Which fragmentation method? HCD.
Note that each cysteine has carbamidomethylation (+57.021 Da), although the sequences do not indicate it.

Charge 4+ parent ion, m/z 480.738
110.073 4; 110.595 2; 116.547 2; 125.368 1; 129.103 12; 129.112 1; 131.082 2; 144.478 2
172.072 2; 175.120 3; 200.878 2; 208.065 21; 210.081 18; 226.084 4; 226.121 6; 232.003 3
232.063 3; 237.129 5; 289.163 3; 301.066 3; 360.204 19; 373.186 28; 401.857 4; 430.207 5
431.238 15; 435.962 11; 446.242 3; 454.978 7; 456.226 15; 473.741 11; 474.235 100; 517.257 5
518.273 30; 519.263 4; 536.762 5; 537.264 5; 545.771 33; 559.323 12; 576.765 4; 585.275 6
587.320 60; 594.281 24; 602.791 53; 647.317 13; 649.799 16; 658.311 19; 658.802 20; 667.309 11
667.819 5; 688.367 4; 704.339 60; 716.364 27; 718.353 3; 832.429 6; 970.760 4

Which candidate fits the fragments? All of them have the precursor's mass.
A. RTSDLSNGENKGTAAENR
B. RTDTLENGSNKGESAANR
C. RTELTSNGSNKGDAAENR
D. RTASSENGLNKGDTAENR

Candidate B, RTDTLENGSNKGESAANR. Matched b and y ions: 3 for A, 17 for B, 4 for C and 4 for D.

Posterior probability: 99%
Peak labels: a1 (129.112); int(NG) (172.072); y1 (175.120); y2 (289.163); y3 (360.204); b3 (373.186); y4 (431.238); a4 (446.242); b4-H2O (456.226); y9²⁺ (473.741); b4 (474.235); y10²⁺ (517.257); y5 (518.273); y11-H2O²⁺ (536.762); y11-NH3²⁺ (537.264); y11²⁺ (545.771); a5 (559.323); b5 (587.320); y12-NH3²⁺ (594.281); y12²⁺ (602.791); y6 (647.317); y13-H2O²⁺ (658.311); y13-NH3²⁺ (658.802); y13²⁺ (667.309); a6 (688.367); y7 (704.339); b6 (716.364); y8 (832.429)